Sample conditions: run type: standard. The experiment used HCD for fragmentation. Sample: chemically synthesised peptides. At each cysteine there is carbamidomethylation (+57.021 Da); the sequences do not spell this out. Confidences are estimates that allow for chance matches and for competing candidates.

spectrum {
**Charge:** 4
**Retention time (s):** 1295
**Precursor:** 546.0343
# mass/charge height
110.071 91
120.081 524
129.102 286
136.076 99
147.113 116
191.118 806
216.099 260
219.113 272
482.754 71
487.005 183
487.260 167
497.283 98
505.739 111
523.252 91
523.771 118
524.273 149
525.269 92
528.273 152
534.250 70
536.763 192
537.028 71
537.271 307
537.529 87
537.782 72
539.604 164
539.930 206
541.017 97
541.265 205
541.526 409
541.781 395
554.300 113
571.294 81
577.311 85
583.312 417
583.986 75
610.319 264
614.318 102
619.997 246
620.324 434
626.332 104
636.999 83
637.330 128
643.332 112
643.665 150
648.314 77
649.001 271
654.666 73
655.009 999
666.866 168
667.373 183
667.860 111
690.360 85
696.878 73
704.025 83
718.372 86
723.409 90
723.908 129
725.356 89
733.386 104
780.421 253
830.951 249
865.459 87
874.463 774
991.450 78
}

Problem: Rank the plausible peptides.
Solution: AFSQSTNLIQHQRVHTGEK (0.99)

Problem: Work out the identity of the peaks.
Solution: [(110.071, "Imm-H"), (120.081, "Imm-F"), (129.102, "y1-H2O"), (147.113, "y1"), (191.118, "a2"), (216.099, "int(SQ)"), (219.113, "b2"), (528.273, "y18++++"), (537.782, "y9-NH3++"), (541.526, "p-H2O++++"), (541.781, "p-NH3++++"), (554.300, "y14+++"), (571.294, "y5"), (583.312, "b15+++"), (610.319, "y10++"), (614.318, "b11++"), (655.009, "y17+++"), (666.866, "y11++"), (667.373, "y11++ iso1"), (704.025, "y18+++"), (723.409, "y12++"), (723.908, "y12++ iso1"), (780.421, "y13++"), (830.951, "y14++"), (865.459, "b15-H2O++"), (874.463, "b15++")]